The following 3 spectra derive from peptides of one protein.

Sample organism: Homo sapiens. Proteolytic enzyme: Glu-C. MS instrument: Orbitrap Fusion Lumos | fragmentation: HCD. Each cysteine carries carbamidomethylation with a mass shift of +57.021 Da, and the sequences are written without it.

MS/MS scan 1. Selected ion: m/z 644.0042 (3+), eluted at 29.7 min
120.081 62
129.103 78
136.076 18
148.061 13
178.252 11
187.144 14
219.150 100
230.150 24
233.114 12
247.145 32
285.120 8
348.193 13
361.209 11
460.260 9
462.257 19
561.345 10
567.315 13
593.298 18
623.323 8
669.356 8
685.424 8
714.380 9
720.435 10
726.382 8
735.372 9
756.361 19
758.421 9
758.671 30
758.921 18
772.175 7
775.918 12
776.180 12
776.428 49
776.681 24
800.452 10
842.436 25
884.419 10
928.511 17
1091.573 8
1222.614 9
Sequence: FVTIKKDVDGAYMTKVD
Posterior probability: 99%
Identified fragments:
120.081 62 imm. F
129.103 78 ?
136.076 18 imm. Y
148.061 13 ?
178.252 11 ?
187.144 14 ?
219.150 100 a2
230.150 24 int. TK
233.114 12 y2
247.145 32 b2
285.120 8 ?
348.193 13 b3
361.209 11 y3
460.260 9 int. MTKV
462.257 19 y4
561.345 10 ?
567.315 13 ?
593.298 18 y5
623.323 8 ?
669.356 8 b12++
685.424 8 ?
714.380 9 ?
720.435 10 ?
726.382 8 ?
735.372 9 y13++
756.361 19 y6
758.421 9 ?
758.671 30 ?
758.921 18 ?
772.175 7 ?
775.918 12 ?
776.180 12 ?
776.428 49 ?
776.681 24 ?
800.452 10 ?
842.436 25 y15++
884.419 10 y8
928.511 17 ?
1091.573 8 ?
1222.614 9 ?

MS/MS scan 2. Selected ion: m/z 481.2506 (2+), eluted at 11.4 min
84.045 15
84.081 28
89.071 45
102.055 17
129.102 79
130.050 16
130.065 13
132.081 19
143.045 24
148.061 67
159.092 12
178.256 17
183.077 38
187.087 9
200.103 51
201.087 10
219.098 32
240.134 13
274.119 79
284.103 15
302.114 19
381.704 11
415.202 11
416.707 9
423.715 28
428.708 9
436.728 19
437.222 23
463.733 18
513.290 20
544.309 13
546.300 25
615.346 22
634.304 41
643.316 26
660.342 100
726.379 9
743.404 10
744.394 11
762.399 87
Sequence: AQKSKAEAE
Posterior probability: 99%
Identified fragments:
84.045 15 imm. E-H2O
84.081 28 imm. K-NH3
89.071 45 ?
102.055 17 imm. E
129.102 79 ?
130.050 16 y1-H2O
130.065 13 ?
132.081 19 ?
143.045 24 ?
148.061 67 y1
159.092 12 ?
178.256 17 ?
183.077 38 b2-NH3
187.087 9 ?
200.103 51 b2
201.087 10 y2-H2O
219.098 32 y2
240.134 13 ?
274.119 79 ?
284.103 15 ?
302.114 19 ?
381.704 11 y7++
415.202 11 ?
416.707 9 ?
423.715 28 ?
428.708 9 ?
436.728 19 y8-H2O++
437.222 23 y8-NH3++
463.733 18 ?
513.290 20 ?
544.309 13 ?
546.300 25 ?
615.346 22 ?
634.304 41 y6
643.316 26 ?
660.342 100 ?
726.379 9 b7-NH3
743.404 10 b7
744.394 11 y7-H2O
762.399 87 y7

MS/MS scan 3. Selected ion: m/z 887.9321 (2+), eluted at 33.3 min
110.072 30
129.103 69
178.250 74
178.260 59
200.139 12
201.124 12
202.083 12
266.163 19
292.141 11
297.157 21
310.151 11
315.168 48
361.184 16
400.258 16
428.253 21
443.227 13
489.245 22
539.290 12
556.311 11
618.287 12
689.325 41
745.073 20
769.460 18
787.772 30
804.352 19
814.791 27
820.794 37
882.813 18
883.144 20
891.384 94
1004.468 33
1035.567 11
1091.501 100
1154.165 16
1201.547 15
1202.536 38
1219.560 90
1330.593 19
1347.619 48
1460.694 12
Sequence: ISNLQQSISDAEQRGE
Posterior probability: 99%
Identified fragments:
110.072 30 ?
129.103 69 ?
178.250 74 ?
178.260 59 ?
200.139 12 ?
201.124 12 b2
202.083 12 int. SN
266.163 19 ?
292.141 11 ?
297.157 21 b3-H2O
310.151 11 ?
315.168 48 b3
361.184 16 y3
400.258 16 a4
428.253 21 b4
443.227 13 int. SNLQ
489.245 22 y4
539.290 12 b5-NH3
556.311 11 b5
618.287 12 y5
689.325 41 y6
745.073 20 ?
769.460 18 ?
787.772 30 ?
804.352 19 y7
814.791 27 ?
820.794 37 ?
882.813 18 ?
883.144 20 ?
891.384 94 y8
1004.468 33 y9
1035.567 11 ?
1091.501 100 y10
1154.165 16 ?
1201.547 15 y11-H2O
1202.536 38 y11-NH3
1219.560 90 y11
1330.593 19 y12-NH3
1347.619 48 y12
1460.694 12 y13

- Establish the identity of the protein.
  Keratin, type II cytoskeletal 1 (KRT1, P04264).

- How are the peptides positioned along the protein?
  FVTIKKDVDGAYMTKVD (284-300), AQKSKAEAE (362-370), ISNLQQSISDAEQRGE (419-434).

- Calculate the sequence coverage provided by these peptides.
  42 out of 644 residues (7%).